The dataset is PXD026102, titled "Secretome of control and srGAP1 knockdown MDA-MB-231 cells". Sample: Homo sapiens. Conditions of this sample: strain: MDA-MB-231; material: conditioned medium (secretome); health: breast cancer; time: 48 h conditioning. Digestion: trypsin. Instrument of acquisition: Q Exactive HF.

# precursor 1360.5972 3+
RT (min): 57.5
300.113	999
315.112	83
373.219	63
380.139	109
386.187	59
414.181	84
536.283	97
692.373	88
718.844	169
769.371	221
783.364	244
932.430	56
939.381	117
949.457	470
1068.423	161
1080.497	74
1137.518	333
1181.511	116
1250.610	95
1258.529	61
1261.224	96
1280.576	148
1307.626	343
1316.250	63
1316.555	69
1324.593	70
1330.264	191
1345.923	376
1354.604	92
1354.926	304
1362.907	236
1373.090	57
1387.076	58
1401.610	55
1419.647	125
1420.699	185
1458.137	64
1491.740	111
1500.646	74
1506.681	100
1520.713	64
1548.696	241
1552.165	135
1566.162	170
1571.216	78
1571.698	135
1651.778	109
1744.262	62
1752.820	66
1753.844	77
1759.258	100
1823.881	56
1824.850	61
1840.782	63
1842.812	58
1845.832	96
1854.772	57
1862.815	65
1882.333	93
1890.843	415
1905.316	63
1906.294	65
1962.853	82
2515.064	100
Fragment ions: 373.219 is y_3, 536.283 is y_4, 692.373 is y_6, 949.457 is y_8, 1080.497 is y_9, 1137.518 is y_10, 1250.610 is y_11, 1307.626 is y_12, 1420.699 is y_13, 1491.740 is y_14, 1651.778 is y_15, 1752.820 is y_16, 2515.064 is y_23, 1506.681 is y_27 2+, 1744.262 is y_31 2+, 1890.843 is y_34 2+, 300.113 is b_2, 939.381 is b_8, 1068.423 is b_9, 1181.511 is b_10, 1280.576 is b_11, 718.844 is b_12 2+, 783.364 is b_13 2+, 1387.076 is b_24 2+, 1500.646 is b_27 2+, 1566.162 is b_28 2+, 932.430 is y_8-NH3, 1882.333 is y_34-NH3 2+, 380.139 is b_3-NH3, 1419.647 is b_12-NH3, 1548.696 is b_13-NH3, 1862.815 is b_16-NH3, 1354.604 is parent-H2O 3+, 1354.926 is parent-NH3 3+, 315.112 is int PGC[Carbamidomethyl], 414.181 is int PVGC[Carbamidomethyl]
Best match: C[Pyro-carbamidomethyl]RPPVGC[Carbamidomethyl]EELVREPGC[Carbamidomethyl]GC[Carbamidomethyl]C[Carbamidomethyl]ATC[Carbamidomethyl]ALGLGMPC[Carbamidomethyl]GVYTPR (75%)